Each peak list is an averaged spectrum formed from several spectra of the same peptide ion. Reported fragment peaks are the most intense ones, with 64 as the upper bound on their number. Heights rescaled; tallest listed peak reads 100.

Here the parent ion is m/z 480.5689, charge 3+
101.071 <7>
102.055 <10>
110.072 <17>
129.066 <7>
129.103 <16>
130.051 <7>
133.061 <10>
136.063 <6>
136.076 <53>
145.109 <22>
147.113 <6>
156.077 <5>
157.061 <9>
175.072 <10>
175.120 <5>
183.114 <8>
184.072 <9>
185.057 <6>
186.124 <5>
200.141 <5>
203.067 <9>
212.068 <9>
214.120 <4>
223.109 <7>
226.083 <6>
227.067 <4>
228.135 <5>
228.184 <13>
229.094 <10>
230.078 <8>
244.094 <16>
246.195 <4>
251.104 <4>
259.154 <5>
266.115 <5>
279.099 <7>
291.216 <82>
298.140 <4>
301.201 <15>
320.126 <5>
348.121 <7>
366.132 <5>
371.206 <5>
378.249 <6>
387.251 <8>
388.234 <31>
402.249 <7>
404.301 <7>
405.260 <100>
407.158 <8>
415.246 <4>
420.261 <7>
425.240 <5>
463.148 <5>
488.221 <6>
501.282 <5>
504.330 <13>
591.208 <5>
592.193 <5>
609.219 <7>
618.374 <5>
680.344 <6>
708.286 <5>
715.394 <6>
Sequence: [iTRAQ4plex]-E[Glu->pyro-Glu]S[Phospho]WVNNVNK[iTRAQ4plex] - confident, 99%
Modifications: an iTRAQ 4-plex tag on the N-terminus, cyclisation to pyroglutamate on E1, phosphorylation on S2 and an iTRAQ 4-plex tag on K9; Chemical formula: C55[13C]6H95N16[15N]2O20P; Calculated mass: 1438.6850 Da; Matched intensity: 40%; Residues the ladder does not order: E1-W3
Identified fragments:
m/z 291.216: y1
m/z 405.260: y2
m/z 504.330: y3
m/z 618.374: y4
m/z 609.219: b3
m/z 708.286: b4
m/z 387.251: y2-H2O
m/z 388.234: y2-NH3
m/z 715.394: y5-NH3
m/z 591.208: b3-H2O
m/z 145.109: tag ion

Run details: The analysed material came from Plasmodium falciparum. Peptides were fragmented with HCD.